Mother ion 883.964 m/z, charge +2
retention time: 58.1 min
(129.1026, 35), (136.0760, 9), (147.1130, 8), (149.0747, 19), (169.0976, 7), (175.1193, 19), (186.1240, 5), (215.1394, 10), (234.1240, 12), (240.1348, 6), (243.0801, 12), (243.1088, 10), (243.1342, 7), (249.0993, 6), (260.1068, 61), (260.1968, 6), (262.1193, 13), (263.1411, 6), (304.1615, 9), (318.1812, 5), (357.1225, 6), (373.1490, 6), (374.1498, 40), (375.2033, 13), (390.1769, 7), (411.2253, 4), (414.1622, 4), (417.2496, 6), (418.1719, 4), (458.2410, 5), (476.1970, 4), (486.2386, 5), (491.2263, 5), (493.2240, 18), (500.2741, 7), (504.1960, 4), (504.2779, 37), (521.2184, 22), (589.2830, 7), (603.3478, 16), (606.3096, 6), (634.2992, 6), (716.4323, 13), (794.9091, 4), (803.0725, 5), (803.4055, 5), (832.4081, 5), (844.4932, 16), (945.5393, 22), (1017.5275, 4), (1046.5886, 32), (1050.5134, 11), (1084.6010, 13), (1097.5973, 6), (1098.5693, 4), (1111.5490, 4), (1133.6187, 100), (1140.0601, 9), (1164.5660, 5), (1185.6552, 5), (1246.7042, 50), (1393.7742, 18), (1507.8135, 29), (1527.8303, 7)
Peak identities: 175.1193 = y1, 304.1615 = y2, 417.2496 = y3, 504.2779 = y4, 603.3478 = y5, 716.4323 = y6, 844.4932 = y7, 945.5393 = y8, 1046.5886 = y9, 1133.6187 = y10, 1246.7042 = y11, 1393.7742 = y12, 1507.8135 = y13, 260.1068 = b2, 374.1498 = b3, 521.2184 = b4, 634.2992 = b5, 1164.5660 = b10, 243.0801 = b2-NH3, 357.1225 = b3-NH3, 504.1960 = b4-NH3, 493.2240 = a4, 606.3096 = a5, 215.1394 = int IE-CO, 234.1240 = int NF-CO, 243.1088 = int QN, 243.1342 = int IE, 262.1193 = int NF, 375.2033 = int NFL, 390.1769 = int QNF
Interpretation: MQNFLSTTQLVSIER - 99%
Formula: C76H127N21O25S; Theoretical neutral mass: 1765.9033 Da; Backbone bonds with an ion: 13 of 14; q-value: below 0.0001; Protein: Methyltransferase domain-containing protein (GPY51_22300, A0A6L9JUS2); Protein's organism: Photorhabdus laumondii; Stretches of unproven order: M1-Q2

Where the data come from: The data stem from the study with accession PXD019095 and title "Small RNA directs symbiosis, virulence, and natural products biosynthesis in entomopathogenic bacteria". The sample is from Photorhabdus laumondii. Enzyme: trypsin. The instrument in this experiment was Q Exactive.